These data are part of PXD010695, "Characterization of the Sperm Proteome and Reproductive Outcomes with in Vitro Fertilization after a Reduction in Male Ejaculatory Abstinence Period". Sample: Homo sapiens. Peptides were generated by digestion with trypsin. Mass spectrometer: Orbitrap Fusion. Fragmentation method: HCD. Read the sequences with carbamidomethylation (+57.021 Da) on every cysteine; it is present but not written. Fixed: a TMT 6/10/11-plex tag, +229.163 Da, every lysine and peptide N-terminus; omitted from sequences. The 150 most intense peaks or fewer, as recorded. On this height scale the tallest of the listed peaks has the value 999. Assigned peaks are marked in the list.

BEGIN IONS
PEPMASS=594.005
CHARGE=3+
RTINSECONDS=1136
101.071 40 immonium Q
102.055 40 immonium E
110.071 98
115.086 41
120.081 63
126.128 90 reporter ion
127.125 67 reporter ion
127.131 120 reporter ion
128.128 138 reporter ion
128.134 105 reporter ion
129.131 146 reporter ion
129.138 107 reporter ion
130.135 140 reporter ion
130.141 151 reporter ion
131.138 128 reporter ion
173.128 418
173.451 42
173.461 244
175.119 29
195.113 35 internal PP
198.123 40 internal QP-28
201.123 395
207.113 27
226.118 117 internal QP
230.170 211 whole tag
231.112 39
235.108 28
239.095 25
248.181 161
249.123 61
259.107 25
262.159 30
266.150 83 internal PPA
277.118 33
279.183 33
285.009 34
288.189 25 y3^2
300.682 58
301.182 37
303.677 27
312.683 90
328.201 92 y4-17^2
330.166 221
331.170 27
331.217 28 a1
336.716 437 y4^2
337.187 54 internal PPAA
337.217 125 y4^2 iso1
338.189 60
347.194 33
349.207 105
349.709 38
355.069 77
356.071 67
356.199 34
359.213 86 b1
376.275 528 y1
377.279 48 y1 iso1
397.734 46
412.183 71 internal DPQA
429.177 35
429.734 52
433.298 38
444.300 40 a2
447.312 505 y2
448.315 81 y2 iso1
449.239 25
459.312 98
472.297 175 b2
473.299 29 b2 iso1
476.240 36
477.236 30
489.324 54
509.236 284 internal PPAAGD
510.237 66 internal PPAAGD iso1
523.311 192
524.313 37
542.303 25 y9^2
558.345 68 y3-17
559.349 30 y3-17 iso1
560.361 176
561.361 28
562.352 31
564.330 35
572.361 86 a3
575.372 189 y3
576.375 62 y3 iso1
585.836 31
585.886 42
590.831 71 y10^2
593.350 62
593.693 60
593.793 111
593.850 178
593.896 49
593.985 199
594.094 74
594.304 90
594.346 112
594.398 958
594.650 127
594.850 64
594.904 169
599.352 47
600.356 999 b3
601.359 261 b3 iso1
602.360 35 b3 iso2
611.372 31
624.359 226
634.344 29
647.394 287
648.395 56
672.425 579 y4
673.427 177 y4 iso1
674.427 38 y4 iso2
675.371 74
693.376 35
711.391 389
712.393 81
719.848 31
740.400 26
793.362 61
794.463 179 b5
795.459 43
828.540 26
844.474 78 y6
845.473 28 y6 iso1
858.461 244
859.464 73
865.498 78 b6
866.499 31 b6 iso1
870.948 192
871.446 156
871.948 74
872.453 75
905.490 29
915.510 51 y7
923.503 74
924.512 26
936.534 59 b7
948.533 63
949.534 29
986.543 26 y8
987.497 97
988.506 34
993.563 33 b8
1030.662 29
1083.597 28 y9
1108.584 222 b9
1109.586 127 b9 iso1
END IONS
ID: ELQPPAAGDPQAK (confidence 0.99)
Molecular formula: C73[13C]8H132N18[15N]2O24 | Theoretical neutral mass: 1778.9932 Da | Share of listed intensity explained: 48% | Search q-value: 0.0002 | From protein: TBC1 domain family member 9B (TBC1D9B, Q66K14) | Stretches of unproven order: none